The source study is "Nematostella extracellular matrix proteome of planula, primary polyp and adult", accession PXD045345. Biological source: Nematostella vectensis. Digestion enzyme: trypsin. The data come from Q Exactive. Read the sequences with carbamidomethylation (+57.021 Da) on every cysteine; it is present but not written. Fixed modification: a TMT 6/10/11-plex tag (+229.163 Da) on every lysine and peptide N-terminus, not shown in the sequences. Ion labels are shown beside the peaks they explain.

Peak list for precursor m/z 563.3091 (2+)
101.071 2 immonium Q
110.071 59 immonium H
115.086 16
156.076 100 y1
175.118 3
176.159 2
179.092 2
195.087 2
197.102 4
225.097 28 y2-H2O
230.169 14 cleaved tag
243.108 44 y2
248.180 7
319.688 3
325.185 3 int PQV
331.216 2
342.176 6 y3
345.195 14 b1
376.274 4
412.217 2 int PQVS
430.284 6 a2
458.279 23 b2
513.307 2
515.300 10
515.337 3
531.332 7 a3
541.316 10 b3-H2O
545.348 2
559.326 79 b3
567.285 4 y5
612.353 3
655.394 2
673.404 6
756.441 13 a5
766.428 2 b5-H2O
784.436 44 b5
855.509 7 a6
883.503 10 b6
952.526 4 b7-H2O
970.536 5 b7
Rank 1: DLTPQVSH
How sure: 0.99
Competing matches: none in contention
PTMs: only the fixed ones
Molecular formula: C46[13C]4H81N12[15N]O16
Share of listed intensity explained: 87%
Bonds covered: 6 of 7
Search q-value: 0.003
Protein: Vinculin (NEMVEDRAFT_v1g245872, A7SKI3)
Observed mass: 1124.604 Da
Stretches of unproven order: P4-Q5